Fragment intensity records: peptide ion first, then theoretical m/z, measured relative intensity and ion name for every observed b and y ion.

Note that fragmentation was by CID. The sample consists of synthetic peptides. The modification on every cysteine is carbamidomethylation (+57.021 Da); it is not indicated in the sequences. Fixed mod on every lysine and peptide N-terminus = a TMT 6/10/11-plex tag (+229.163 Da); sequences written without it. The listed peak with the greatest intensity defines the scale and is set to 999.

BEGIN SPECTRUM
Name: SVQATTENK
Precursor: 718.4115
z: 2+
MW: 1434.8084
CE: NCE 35
317.202[350][b1] 376.276[360][y1] 411.232[20][y5++] 416.271[390][b2] 490.319[769][y2] 544.329[639][b3]
560.314[20][y8++] 615.366[649][b4] 619.361[310][y3] 817.462[210][b6] 821.457[999][y5] 892.494[719][y6]
946.504[480][b7] 1020.552[639][y7] 1060.547[240][b8] 1119.621[340][y8]
END SPECTRUM

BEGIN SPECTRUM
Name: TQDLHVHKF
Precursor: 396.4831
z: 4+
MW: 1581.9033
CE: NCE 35
166.086[140][y1] 220.806[10][y3+++] 262.176[20][y2++] 299.515[100][y5+++] 330.705[20][y3++] 331.218[80][b1]
337.210[999][y6+++] 354.196[210][b7+++] 375.552[80][y7+++] 380.239[230][y4++] 412.727[40][b5++] 448.769[290][y5++]
459.276[50][b2] 462.261[30][b6++] 473.282[470][b8+++] 505.311[90][y6++] 523.344[70][y2] 530.790[70][b7++]
562.824[130][y7++] 574.303[330][b3] 626.854[20][y8++] 660.403[40][y3] 687.387[20][b4]
END SPECTRUM

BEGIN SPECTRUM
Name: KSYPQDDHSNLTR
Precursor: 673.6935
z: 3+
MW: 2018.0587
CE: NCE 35
294.218[40][b1++] 337.734[110][b2++] 364.196[10][y6++] 389.251[20][y3] 419.265[310][b3++] 421.709[20][y7++]
467.792[20][b4++] 479.223[20][y8++] 503.294[50][y4] 531.821[100][b5++] 543.252[20][y9++] 587.428[80][b1]
589.335[929][b6++] 590.326[180][y5] 591.779[180][y10++] 646.848[999][b7++] 715.377[80][b8++] 716.826[20][y12++]
727.385[729][y6] 758.893[40][b9++] 815.915[80][b10++] 837.523[160][b3] 842.411[300][y7] 872.457[80][b11++]
922.981[160][b12++] 957.438[90][y8] 1062.635[20][b5] 1085.497[20][y9] 1177.662[30][b6] 1182.550[210][y10]
1292.689[30][b7] 1345.613[10][y11] 1432.645[10][y12]
END SPECTRUM

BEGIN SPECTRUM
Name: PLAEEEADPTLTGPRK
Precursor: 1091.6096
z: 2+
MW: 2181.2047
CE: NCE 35
376.276[20][y1] 440.307[50][b2] 511.344[50][b3] 549.845[40][y8++] 629.430[10][y3] 640.387[100][b4]
686.451[40][y4] 769.429[110][b5] 771.920[20][y12++] 787.499[50][y5] 871.960[10][y14++] 898.472[130][b6]
900.583[30][y6] 969.509[90][b7] 1001.630[10][y7] 1084.536[400][b8] 1098.683[999][y8] 1213.710[40][y9]
1282.636[10][b10] 1284.747[40][y10] 1395.720[20][b11] 1413.790[40][y11] 1496.768[10][b12] 1542.833[40][y12]
1671.875[30][y13] 1742.912[20][y14] 1806.943[10][b15]
END SPECTRUM